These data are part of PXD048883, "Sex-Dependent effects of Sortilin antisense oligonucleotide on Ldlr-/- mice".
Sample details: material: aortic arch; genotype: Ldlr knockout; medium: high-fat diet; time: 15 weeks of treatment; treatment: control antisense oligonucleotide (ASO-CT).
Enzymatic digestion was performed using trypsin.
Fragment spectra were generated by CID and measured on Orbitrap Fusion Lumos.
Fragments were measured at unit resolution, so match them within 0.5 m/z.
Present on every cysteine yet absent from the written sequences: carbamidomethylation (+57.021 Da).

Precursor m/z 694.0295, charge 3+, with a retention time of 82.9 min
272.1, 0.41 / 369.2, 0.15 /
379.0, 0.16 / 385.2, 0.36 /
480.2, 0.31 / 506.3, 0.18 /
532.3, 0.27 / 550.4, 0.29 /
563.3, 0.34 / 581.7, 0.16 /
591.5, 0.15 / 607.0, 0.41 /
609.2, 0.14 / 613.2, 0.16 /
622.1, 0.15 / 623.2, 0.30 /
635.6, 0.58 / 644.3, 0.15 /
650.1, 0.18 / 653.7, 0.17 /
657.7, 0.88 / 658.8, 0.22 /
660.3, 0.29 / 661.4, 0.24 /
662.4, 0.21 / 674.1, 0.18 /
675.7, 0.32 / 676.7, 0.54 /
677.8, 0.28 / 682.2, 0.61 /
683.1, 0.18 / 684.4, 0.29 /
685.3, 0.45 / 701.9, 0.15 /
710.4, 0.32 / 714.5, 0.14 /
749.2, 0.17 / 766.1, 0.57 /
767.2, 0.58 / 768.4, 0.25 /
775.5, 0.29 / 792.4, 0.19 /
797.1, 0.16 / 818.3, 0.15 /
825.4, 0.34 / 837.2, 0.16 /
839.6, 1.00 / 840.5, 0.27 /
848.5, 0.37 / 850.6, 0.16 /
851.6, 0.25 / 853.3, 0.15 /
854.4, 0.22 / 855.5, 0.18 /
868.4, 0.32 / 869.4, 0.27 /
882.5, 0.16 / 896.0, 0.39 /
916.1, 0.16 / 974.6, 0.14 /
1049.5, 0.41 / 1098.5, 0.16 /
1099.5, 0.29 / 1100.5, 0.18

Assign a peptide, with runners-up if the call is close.
SALLFQDPQVLTGTETFGR (high, 99%)

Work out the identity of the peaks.
379.0: y3
480.2: y4
609.2: y5
710.4: y6
767.2: y7
868.4: y8
848.5: y15^2
272.1: b3
385.2: b4
532.3: b5
660.3: b6
1099.5: b10
550.4: b10^2
607.0: b11^2
657.7: b12^2
851.6: b16^2
701.9: y13-18^2
854.4: b8-18
916.1: b17-18^2
768.4: y7 M+1
1100.5: b10 M+1